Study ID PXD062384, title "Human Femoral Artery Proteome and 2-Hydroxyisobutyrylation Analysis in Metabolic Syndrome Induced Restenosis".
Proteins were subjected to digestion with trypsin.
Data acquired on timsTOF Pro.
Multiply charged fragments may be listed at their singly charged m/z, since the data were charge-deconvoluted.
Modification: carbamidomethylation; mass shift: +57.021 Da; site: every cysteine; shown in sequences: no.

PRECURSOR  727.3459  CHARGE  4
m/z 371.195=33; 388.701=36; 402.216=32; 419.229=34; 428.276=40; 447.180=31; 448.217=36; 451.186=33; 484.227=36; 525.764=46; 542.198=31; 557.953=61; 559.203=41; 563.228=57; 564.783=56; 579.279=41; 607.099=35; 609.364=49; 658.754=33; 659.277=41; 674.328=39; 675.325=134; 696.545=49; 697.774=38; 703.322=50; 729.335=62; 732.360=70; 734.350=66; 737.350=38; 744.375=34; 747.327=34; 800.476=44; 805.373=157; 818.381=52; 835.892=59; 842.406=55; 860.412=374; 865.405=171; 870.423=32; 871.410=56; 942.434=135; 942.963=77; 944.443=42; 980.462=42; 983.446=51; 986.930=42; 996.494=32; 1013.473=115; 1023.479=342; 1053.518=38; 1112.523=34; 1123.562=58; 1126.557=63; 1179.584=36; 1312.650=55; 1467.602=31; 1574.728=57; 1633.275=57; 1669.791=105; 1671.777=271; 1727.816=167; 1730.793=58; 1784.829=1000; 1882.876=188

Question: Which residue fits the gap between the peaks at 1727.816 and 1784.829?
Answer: Gap: 57.013 | Match: glycine (G) | Residue mass: 57.021

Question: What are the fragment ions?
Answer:
  674.33 y5
  805.37 y6
  942.43 y7
  1013.47 y8
  1126.56 y9
  1312.65 y11
  835.89 y14++
  1727.82 y15
  1784.83 y16
  402.22 b3
  675.33 b5
  732.36 b6
  860.41 b8
  1023.48 b9
  1179.58 b11
  842.41 b8-H2O

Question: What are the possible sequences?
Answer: KICCIGAGYVGGPTCSVIAHMCPEIR [0.99]